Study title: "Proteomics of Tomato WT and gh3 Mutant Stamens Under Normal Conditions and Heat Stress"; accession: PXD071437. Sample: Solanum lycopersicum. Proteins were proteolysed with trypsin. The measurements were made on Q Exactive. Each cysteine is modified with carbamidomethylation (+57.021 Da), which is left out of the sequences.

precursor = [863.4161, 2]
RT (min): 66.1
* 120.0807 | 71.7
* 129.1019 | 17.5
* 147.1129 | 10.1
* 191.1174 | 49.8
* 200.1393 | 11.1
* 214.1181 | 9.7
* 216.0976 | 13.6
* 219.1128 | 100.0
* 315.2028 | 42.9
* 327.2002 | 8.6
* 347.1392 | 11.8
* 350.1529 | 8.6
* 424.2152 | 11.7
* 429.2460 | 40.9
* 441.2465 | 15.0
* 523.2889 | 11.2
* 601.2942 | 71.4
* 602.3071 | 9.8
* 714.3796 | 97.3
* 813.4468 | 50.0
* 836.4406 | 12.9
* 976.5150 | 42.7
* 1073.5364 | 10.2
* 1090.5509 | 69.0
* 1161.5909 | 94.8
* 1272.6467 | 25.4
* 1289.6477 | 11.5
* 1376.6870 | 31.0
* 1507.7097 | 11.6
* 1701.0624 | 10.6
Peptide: FAMSQANYVLGDNPAK [99%]
Modifications: none | Formula: C76H116N20O24S | Theoretical neutral mass: 1724.8192 Da | Error: -0.9 ppm | Backbone bonds with an ion: 12 of 15 | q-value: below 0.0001 | Protein match: Endoglucanase (LOC101259149, A0A3Q7GBV0) | Organism: Solanum lycopersicum | Stretches of unproven order: F1-A2, G11-D12, P14-A15
Fragment annotation: imm(F) = 120.0807, y1-H2O = 129.1019, y1 = 147.1129, a2 = 191.1174, y2-H2O = 200.1393, int. SQ = 216.0976, b2 = 219.1128, y3 = 315.2028, int. MSQ = 347.1392, b3 = 350.1529, y4 = 429.2460, y6 = 601.2942, y7 = 714.3796, y8 = 813.4468, y9 = 976.5150, y10-NH3 = 1073.5364, y10 = 1090.5509, y11 = 1161.5909, y12 = 1289.6477, y13 = 1376.6870, y14 = 1507.7097